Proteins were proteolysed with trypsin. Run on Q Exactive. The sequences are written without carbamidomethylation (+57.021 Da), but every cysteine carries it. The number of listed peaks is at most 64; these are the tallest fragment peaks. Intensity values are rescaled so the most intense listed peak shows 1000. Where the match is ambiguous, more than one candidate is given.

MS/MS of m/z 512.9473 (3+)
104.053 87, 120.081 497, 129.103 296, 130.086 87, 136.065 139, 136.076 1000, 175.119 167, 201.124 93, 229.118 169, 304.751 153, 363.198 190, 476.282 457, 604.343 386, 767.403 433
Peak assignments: 175.119 -> y1, 363.198 -> y3, 476.282 -> y4, 604.343 -> y5, 767.403 -> y6, 229.118 -> b2, 201.124 -> a2, 136.076 -> imm. Y
First choice: LDLSEVLYQITSR (confidence 0.99)
PTMs: none | Molecular formula: C68H113N17O23 | Intensity explained: 70% | Bond coverage: 6 of 12 | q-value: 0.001